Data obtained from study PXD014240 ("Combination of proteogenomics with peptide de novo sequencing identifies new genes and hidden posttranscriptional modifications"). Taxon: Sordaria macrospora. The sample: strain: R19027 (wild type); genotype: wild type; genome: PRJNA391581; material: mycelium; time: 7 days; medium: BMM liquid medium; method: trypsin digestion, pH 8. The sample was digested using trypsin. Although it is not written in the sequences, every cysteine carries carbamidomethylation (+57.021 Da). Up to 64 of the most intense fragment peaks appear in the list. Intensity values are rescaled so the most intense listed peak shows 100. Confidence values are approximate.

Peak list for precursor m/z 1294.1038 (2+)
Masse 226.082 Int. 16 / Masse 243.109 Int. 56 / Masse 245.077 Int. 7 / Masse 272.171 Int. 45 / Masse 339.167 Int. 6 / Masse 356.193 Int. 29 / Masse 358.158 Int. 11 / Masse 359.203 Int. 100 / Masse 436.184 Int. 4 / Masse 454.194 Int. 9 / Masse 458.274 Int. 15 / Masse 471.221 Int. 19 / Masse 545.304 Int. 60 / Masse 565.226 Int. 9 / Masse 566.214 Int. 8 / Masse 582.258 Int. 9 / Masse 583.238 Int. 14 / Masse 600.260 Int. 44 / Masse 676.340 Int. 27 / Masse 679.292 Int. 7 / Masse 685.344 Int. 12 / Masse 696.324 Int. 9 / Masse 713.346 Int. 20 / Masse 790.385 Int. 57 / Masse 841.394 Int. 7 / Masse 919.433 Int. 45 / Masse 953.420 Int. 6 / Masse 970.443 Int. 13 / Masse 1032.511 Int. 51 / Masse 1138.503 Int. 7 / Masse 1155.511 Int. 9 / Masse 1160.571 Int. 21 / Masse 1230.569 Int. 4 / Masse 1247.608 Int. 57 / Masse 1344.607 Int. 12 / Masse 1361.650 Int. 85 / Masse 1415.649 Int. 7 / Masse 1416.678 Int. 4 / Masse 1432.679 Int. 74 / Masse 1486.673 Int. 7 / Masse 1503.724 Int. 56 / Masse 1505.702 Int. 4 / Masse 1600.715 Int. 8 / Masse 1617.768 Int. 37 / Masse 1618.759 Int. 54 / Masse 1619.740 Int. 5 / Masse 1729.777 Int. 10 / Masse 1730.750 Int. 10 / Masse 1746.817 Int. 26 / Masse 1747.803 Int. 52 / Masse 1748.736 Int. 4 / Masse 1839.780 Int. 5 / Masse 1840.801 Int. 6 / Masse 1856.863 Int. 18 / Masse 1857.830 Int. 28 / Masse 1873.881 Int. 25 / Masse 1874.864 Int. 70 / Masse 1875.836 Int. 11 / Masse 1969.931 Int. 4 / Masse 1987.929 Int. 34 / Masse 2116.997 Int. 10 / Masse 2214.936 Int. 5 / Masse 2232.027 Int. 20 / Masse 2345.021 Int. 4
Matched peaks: 226.082 = b2-NH3; 243.109 = b2; 245.077 = int(DE); 272.171 = y2; 339.167 = b3-NH3; 356.193 = b3; 358.158 = int(LDE); 359.203 = y3; 454.194 = b4-NH3; 458.274 = y4; 471.221 = b4; 545.304 = y5; 582.258 = b5-H2O; 583.238 = b5-NH3; 600.260 = b5; 676.340 = y6; 696.324 = b6-NH3; 713.346 = b6; 790.385 = y7; 841.394 = b7; 919.433 = y8; 953.420 = b8-NH3; 970.443 = b8; 1032.511 = y9; 1138.503 = b10-NH3; 1155.511 = b10; 1160.571 = y10; 1230.569 = y11-NH3; 1247.608 = y11; 1344.607 = y12-NH3; 1361.650 = y12; 1415.649 = y13-NH3; 1432.679 = y13; 1486.673 = y14-NH3; 1503.724 = y14; 1600.715 = y15-NH3; 1617.768 = y15; 1618.759 = y15 M+1; 1729.777 = y16-NH3; 1746.817 = y16; 1856.863 = y17-H2O; 1857.830 = y17-NH3; 1874.864 = y17; 1969.931 = y18-H2O; 1987.929 = y18; 2116.997 = y19; 2232.027 = y20
Possible sequences:
  NQLDEIQENAANSQLENMSVSPR (99%)
Elemental formula: C104H171N33O42S
Theoretical neutral mass: 2586.1980 Da
Error: -1.9 ppm
Share of listed intensity explained: 88%
Backbone bonds with an ion: 20 of 22
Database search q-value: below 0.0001
Protein: Uncharacterized protein (SMACR_02856, A0A8S8ZPR3)
Protein positions: 333-355
Measured neutral mass: 2586.193 Da
Order not shown by the fragments: N1-Q2, P22-R23